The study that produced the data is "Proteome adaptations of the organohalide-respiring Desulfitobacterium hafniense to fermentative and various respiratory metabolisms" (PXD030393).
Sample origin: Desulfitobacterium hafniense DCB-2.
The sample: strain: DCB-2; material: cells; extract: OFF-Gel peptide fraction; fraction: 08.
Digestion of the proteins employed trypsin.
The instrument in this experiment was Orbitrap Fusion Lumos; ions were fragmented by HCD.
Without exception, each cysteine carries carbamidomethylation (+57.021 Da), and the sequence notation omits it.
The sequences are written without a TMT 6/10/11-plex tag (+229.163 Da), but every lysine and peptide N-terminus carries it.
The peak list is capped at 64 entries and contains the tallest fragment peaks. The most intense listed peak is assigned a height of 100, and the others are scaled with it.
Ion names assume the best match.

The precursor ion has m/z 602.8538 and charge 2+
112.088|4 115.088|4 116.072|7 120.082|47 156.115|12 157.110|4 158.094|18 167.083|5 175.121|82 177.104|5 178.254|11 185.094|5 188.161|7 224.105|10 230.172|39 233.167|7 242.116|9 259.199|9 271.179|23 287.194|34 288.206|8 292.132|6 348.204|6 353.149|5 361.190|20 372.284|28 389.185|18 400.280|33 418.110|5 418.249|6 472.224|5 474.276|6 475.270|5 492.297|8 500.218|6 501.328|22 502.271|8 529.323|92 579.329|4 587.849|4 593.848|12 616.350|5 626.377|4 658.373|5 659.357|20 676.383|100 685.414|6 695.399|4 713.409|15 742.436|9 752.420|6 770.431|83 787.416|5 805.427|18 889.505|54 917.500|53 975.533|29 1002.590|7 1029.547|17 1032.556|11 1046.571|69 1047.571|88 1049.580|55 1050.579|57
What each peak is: 112.088 is R-NH3 immonium, 120.082 is F immonium, 157.110 is y1-H2O, 158.094 is y1-NH3, 167.083 is PS-H2O internal, 175.121 is y1, 185.094 is PS internal, 224.105 is PSG-H2O internal, 230.172 is intact tag, 242.116 is PSG internal, 259.199 is a1, 271.179 is y2-NH3, 287.194 is b1, 288.206 is y2, 292.132 is SGF internal, 372.284 is a2, 389.185 is PSGF internal, 400.280 is b2, 418.249 is y3-NH3, 475.270 is y4-NH3, 492.297 is y4, 501.328 is a3, 502.271 is PSGFL internal, 529.323 is b3, 579.329 is y5, 593.848 is precursor-H2O 2+, 626.377 is b4, 658.373 is y6-H2O, 659.357 is y6-NH3, 676.383 is y6, 685.414 is a5, 695.399 is b5-H2O, 713.409 is b5, 742.436 is a6, 752.420 is b6-H2O, 770.431 is b6, 787.416 is y7-H2O, 805.427 is y7, 889.505 is a7, 917.500 is b7
Possible sequences:
1. GIEPSGFLR [99%]
Modified residues: only the fixed ones | Calculated mass: 1203.6815 Da | Precursor error: +9.6 ppm | Share of listed intensity explained: 67% | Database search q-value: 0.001 | Organism: Desulfitobacterium hafniense | Residues the ladder does not order: none